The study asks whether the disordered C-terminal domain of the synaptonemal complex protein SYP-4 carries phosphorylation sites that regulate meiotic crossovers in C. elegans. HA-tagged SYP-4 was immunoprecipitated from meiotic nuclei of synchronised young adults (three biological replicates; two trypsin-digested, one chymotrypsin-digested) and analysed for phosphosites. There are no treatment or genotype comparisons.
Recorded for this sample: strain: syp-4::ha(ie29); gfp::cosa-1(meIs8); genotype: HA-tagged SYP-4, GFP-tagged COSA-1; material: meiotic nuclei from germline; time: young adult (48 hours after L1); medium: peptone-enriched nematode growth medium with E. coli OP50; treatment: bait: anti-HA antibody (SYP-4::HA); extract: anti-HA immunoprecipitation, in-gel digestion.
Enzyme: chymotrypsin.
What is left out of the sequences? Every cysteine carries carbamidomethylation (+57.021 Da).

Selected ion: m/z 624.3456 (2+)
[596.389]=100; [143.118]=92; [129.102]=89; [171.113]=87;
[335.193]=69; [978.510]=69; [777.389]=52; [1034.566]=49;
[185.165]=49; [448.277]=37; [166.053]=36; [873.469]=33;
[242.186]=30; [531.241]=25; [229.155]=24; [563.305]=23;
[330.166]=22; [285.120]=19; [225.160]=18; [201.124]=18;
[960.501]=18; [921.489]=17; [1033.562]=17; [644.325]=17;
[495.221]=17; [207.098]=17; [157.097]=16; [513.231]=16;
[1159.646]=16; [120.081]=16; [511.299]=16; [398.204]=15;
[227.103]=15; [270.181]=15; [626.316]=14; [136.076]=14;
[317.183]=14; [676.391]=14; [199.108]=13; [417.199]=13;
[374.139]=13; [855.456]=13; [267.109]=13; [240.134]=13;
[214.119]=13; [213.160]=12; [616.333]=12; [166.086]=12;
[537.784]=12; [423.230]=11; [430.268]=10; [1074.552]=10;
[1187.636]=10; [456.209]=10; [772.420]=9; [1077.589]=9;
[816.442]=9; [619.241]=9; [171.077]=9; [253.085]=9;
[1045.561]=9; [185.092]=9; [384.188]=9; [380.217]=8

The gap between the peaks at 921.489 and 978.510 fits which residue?
Between the peaks lies a gap of 57.021, matching glycine (G), for which the residue mass is 57.021.

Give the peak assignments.
m/z 207.098: y2
m/z 335.193: y3
m/z 448.277: y4
m/z 563.305: y5
m/z 676.391: y6
m/z 921.489: y9
m/z 978.510: y10
m/z 1077.589: y11
m/z 171.113: b2
m/z 270.181: b3
m/z 317.183: y3-H2O
m/z 430.268: y4-H2O
m/z 380.217: y7-H2O^2
m/z 960.501: y10-H2O
m/z 143.118: a2
m/z 242.186: a3
m/z 214.119: internal-VGG
m/z 330.166: internal-TID
m/z 417.199: internal-STID

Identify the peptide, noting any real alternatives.
GLVGGSTIDIKTS, 0.99

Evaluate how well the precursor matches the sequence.
The m/z calculates to 624.3457, so the error is -0.2 ppm.

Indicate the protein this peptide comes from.
LAMP family protein lmp-1 (lmp-1, Q11117), residues 159 to 171.

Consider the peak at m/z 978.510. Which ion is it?
m/z 978.510 is labelled y10, which refers to the last 10 residues (GGSTIDIKTS), charge 1+.

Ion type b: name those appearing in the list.
b2 and b3.